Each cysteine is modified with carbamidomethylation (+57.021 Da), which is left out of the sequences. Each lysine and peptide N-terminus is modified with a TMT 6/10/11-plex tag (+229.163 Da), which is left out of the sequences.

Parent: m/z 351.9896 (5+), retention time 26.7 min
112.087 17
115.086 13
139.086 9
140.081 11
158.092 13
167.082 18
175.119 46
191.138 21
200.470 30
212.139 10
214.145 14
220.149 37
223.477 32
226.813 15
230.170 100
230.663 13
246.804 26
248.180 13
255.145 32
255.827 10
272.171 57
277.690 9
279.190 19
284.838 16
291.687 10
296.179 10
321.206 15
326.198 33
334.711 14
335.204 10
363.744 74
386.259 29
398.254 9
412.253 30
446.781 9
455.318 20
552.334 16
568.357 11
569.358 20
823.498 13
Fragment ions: [(112.087, "immonium R-NH3"), (158.092, "y1-NH3"), (175.119, "y1"), (200.470, "b3+++"), (230.170, "tag ion"), (255.145, "y2-NH3"), (272.171, "y2"), (291.687, "b3-NH3++"), (334.711, "b4-H3PO4++"), (363.744, "y4++"), (398.254, "y5-H3PO4++"), (446.781, "y6-H3PO4++")]
Proposed peptide: RGRS(ph)PS(ph)PKPR
ID confidence: 99%
Mods: phosphorylation on S4 and phosphorylation on S6
Chemical formula: C63[13C]8H126N22[15N]2O23P2
Monoisotopic mass: 1754.9112 Da
Precursor mass error: +0.2 ppm
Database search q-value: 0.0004
Neutral mass: 1754.912 Da
Order not shown by the fragments: R1-R3, S4-S6, P7-K8

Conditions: Taxon: Homo sapiens. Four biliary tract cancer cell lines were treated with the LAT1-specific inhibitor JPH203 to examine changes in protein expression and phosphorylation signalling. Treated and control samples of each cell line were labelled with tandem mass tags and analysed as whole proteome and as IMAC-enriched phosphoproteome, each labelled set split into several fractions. Sample conditions: strain: KKU-100; material: biliary tract cancer cells; extract: IMAC phosphopeptide enrichment. Proteolysis: trypsin. The mass spectrometer was Q Exactive.